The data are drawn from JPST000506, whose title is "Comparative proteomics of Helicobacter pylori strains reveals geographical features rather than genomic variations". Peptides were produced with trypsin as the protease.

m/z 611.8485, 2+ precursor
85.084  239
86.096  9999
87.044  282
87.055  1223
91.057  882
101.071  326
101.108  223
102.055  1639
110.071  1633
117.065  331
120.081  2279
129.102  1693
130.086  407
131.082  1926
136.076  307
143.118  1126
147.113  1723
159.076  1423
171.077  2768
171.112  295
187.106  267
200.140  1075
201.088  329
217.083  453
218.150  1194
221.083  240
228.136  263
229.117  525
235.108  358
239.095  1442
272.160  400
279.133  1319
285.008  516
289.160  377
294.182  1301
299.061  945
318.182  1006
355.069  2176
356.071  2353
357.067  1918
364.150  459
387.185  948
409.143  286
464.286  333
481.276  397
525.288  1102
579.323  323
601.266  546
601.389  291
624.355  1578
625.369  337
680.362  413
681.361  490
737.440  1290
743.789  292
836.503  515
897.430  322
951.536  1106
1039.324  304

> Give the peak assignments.
m/z 289.160: y2
m/z 525.288: y4
m/z 624.355: y5
m/z 737.440: y6
m/z 836.503: y7
m/z 951.536: y8
m/z 159.076: b2
m/z 272.160: b3
m/z 387.185: b4
m/z 131.082: a2
m/z 86.096: Imm-L/I
m/z 87.055: Imm-N
m/z 110.071: Imm-H

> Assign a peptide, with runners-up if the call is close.
SAIDVIVHVNR
Reliability: very strong, 99%

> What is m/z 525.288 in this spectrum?
Assignment for m/z 525.288: y4, i.e. the last 4 residues (HVNR), charge 1+.

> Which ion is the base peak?
The m/z 86.096 peak is Imm-L/I, meaning the immonium ion of leucine or isoleucine.

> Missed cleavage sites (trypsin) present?
None.

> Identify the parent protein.
Type II/IV secretion system ATPase subunit (RGC53_06875, A0AAW8XFG8, Helicobacter pylori), residues 278 to 288; it is shared, with other genes numbering 34.